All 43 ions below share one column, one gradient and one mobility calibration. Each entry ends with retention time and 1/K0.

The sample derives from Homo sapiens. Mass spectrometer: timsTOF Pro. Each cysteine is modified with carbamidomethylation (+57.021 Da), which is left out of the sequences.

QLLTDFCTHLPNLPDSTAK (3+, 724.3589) RT 73.7 min; 1/K0 = 0.908
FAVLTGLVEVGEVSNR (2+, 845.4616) RT 82.5 min; 1/K0 = 1.180
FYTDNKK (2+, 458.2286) RT 0.6 min; 1/K0 = 0.805
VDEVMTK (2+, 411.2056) RT 18.8 min; 1/K0 = 0.765
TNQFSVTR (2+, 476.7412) RT 25.4 min; 1/K0 = 0.809
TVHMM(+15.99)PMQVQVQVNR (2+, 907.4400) RT 44.9 min; 1/K0 = 1.122
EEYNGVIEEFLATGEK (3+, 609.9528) RT 84.0 min; 1/K0 = 0.883
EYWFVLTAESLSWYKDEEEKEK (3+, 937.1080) RT 90.3 min; 1/K0 = 1.119
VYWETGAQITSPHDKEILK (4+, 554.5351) RT 51.6 min; 1/K0 = 0.837
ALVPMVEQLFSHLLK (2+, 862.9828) RT 106.1 min; 1/K0 = 1.184
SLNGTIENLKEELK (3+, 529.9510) RT 61.4 min; 1/K0 = 0.816
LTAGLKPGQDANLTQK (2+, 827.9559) RT 34.4 min; 1/K0 = 1.082
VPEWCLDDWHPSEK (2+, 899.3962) RT 60.3 min; 1/K0 = 1.118
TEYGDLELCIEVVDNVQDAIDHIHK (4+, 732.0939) RT 98.6 min; 1/K0 = 0.920
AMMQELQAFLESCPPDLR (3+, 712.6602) RT 99.4 min; 1/K0 = 0.938
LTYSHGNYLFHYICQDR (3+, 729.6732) RT 55.4 min; 1/K0 = 0.962
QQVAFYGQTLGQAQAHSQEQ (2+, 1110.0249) RT 50.2 min; 1/K0 = 1.182
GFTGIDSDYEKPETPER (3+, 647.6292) RT 43.5 min; 1/K0 = 0.884
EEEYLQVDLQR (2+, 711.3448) RT 54.1 min; 1/K0 = 0.981
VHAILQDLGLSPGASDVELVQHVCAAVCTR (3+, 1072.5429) RT 86.3 min; 1/K0 = 1.254
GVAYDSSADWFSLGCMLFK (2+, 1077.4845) RT 105.4 min; 1/K0 = 1.221
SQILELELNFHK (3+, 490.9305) RT 66.1 min; 1/K0 = 0.812
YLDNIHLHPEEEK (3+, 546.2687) RT 37.4 min; 1/K0 = 0.852
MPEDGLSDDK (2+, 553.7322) RT 28.5 min; 1/K0 = 0.847
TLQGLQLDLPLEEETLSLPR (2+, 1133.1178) RT 99.3 min; 1/K0 = 1.264
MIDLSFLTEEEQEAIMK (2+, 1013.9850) RT 96.8 min; 1/K0 = 1.199
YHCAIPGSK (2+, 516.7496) RT 18.9 min; 1/K0 = 0.842
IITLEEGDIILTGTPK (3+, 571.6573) RT 79.2 min; 1/K0 = 0.886
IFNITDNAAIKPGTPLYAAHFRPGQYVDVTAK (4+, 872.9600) RT 72.6 min; 1/K0 = 1.064
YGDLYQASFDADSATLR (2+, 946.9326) RT 64.6 min; 1/K0 = 1.142
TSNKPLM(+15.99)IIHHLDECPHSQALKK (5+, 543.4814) RT 34.3 min; 1/K0 = 0.842
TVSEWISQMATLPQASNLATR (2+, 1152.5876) RT 89.4 min; 1/K0 = 1.277
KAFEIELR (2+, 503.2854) RT 41.8 min; 1/K0 = 0.852
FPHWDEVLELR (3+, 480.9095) RT 75.2 min; 1/K0 = 0.778
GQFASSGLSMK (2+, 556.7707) RT 37.8 min; 1/K0 = 0.928
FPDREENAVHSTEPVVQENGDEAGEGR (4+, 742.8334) RT 38.3 min; 1/K0 = 0.999
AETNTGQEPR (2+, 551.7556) RT 2.9 min; 1/K0 = 0.848
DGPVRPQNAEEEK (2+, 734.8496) RT 19.1 min; 1/K0 = 0.993
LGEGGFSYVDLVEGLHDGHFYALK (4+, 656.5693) RT 89.3 min; 1/K0 = 0.908
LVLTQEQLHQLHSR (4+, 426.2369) RT 37.7 min; 1/K0 = 0.770
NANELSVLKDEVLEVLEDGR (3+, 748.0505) RT 102.7 min; 1/K0 = 0.915
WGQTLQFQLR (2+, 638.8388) RT 64.4 min; 1/K0 = 0.951
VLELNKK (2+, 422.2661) RT 14.9 min; 1/K0 = 0.790